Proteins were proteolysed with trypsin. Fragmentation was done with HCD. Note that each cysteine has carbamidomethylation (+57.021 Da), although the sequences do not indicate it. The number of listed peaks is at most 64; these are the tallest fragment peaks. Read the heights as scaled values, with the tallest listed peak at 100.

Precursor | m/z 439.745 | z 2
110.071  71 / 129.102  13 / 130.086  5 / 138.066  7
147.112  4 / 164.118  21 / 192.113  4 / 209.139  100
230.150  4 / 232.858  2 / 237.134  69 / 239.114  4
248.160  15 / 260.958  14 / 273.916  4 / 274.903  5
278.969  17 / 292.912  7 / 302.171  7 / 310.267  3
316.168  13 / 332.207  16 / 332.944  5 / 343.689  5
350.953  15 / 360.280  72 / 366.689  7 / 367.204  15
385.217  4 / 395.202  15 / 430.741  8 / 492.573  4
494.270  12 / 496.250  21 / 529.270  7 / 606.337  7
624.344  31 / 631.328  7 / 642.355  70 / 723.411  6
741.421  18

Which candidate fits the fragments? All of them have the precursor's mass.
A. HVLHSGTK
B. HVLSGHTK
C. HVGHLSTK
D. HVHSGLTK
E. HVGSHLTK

It is B, HVLSGHTK.

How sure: confident
Assigned peaks:
m/z 110.071: H immonium
m/z 129.102: y1-H2O
m/z 130.086: y1-NH3
m/z 147.112: y1
m/z 209.139: a2
m/z 230.150: y2-H2O
m/z 237.134: b2
m/z 239.114: int HT
m/z 248.160: y2
m/z 316.168: b6²⁺
m/z 332.207: b3-H2O
m/z 366.689: b7²⁺
m/z 367.204: y3-H2O
m/z 385.217: y3
m/z 395.202: int LSGH
m/z 430.741: prec-H2O²⁺
m/z 494.270: b5
m/z 529.270: y5
m/z 624.344: y6-H2O
m/z 631.328: b6
m/z 642.355: y6
m/z 723.411: y7-H2O
m/z 741.421: y7